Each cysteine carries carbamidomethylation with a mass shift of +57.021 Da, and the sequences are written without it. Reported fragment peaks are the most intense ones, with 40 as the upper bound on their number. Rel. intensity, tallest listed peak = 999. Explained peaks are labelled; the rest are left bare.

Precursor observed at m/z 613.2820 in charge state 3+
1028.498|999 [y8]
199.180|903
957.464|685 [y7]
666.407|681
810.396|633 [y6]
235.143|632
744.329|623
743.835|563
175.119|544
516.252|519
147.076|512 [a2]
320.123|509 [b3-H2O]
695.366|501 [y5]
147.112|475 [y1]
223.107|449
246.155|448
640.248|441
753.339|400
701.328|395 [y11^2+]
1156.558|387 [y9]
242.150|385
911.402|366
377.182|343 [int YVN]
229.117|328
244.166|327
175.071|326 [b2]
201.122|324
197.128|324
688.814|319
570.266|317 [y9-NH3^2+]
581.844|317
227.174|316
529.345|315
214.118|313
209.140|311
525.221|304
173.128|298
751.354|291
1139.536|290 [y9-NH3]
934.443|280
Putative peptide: SSYVNMQAFDYEQKK
Confidence: probable, 90%
Molecular formula: C81H120N20O27S
Precursor mass error: -6.0 ppm
Bonds covered: 8 of 14

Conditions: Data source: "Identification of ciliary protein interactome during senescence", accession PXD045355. The sample derives from Homo sapiens. The study asks how the ciliary protein FBF1 moves from the ciliary base to the nucleus during senescence in stressed renal epithelial cells. BirA-based proximity labelling with FBF1 as bait (compared with BirA alone) was done in unirradiated cells and 10 days after ionizing radiation. APEX2 proximity labelling with CENEXIN1 (ODF2) as bait (compared with APEX2 alone) identified further interactors. The sample: strain: RPTEC/TERT1; material: renal proximal tubular epithelial cells; genotype: APEX2 only; extract: streptavidin enrichment of biotinylated proteins. Protease for the digest: trypsin. Instrument: Q Exactive.